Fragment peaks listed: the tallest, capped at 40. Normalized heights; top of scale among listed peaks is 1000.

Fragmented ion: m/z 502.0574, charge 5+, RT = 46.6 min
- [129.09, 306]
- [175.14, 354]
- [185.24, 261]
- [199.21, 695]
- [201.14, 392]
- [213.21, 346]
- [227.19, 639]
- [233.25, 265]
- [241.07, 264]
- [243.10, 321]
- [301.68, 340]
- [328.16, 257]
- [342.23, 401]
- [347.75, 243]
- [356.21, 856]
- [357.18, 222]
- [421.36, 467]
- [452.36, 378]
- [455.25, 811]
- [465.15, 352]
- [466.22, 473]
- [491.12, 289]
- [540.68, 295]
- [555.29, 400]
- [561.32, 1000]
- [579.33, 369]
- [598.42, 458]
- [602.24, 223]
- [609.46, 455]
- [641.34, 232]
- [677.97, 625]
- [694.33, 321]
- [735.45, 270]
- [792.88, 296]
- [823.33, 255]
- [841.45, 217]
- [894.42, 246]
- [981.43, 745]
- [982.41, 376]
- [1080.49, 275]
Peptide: ILEVLQEPDN[Deamidated]HHVSAEDLYKR 90%
Intensity explained: 67%; Bonds covered: 16 of 20; Observed mass: 2505.251 Da; Order not fixed by the main ion series: L5-E7, Y19-K20
Matched peaks: 175.14 -> y1 | 199.21 -> a2 | 227.19 -> b2 | 328.16 -> a3 | 347.75 -> y5++ | 356.21 -> b3 | 357.18 -> b3 iso1 | 452.36 -> y11+++ | 455.25 -> b4 | 466.22 -> y3 | 540.68 -> y9++ | 561.32 -> y4-H2O or y14+++ | 579.33 -> y4 | 609.46 -> y10++ | 677.97 -> y11++ | 694.33 -> y5 | 735.45 -> y12++ | 792.88 -> y13++ | 823.33 -> y6 | 841.45 -> y14++ | 894.42 -> y7 | 981.43 -> y8 | 982.41 -> y8 iso1 | 1080.49 -> y9

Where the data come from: Protease used: trypsin. Tandem mass spectra were obtained on Orbitrap Fusion by means of HCD fragmentation. Fragment m/z values are accurate only to about 0.5.